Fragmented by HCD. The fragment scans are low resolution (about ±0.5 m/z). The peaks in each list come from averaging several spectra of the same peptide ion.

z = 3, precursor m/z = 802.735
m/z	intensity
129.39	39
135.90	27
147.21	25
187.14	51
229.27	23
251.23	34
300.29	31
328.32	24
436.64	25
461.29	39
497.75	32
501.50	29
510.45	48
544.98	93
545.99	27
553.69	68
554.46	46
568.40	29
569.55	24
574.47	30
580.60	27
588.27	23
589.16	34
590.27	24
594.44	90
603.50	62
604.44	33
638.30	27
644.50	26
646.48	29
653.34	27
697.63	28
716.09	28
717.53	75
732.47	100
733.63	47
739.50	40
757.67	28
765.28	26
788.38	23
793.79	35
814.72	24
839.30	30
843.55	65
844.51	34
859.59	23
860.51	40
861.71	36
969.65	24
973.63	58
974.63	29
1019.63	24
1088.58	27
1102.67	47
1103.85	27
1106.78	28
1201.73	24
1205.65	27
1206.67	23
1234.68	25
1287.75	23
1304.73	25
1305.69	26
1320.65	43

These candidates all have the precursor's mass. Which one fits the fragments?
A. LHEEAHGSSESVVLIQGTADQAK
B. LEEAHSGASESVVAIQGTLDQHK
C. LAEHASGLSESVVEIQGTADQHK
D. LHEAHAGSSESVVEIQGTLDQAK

Best fit: D

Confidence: confident
Marked peaks:
y1+ 147.21
y4+ 461.29
y5+ 574.47
y7+ 732.47
y8+ 860.51
y9+ 973.63
y10+ 1102.67
y11+ 1201.73
b2+ 251.23
b5+ 588.27
b10+ 1019.63
b10++ 510.45
b11++ 553.69
b12+ 1205.65
b12++ 603.50
b13+ 1304.73
b14++ 717.53
y3-H2O+ 328.32
y19-H2O++ 969.65
b11-H2O+ 1088.58
b11-H2O++ 544.98
b12-H2O++ 594.44
y22+++ or b15-H2O++ 765.28
y7+ 13C 733.63
y9+ 13C 974.63
y10+ 13C 1103.85
b12+ 13C 1206.67